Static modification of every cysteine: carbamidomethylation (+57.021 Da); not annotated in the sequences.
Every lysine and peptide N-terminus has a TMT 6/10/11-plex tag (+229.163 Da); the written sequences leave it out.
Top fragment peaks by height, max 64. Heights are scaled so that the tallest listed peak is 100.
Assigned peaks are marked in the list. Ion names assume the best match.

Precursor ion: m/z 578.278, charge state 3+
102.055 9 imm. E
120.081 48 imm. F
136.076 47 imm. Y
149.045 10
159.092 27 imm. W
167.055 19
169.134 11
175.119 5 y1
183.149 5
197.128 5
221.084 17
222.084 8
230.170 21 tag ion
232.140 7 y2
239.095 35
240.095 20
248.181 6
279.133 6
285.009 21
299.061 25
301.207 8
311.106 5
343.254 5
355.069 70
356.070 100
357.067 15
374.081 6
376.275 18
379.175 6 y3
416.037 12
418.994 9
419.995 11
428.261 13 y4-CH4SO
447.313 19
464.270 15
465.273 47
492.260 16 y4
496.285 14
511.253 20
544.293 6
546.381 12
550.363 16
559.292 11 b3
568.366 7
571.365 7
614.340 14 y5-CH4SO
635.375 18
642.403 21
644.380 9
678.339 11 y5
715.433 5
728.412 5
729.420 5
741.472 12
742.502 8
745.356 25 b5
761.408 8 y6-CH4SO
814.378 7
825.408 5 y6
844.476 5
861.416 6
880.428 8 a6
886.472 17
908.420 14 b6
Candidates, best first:
1. VDDEGYFWIM(+15.99)GR [0.99]
Modified residues: oxidation on M10 | Theoretical neutral mass: 1731.8129 Da | Matched intensity: 29% | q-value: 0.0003 | From protein: Acetyl-coenzyme A synthetase (acs, A0ABX6NI47) | Measured neutral mass: 1731.812 Da | Order taken from the database: V1-D3, E4-G5

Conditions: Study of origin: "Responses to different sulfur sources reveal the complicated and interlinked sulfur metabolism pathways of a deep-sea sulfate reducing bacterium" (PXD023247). The sample was sourced from Oceanidesulfovibrio marinus. Conditions of this sample: run type: fraction series; strain: CS1; material: cells. enzyme=trypsin. Fragmentation was carried out by HCD, with Q Exactive Plus as the instrument.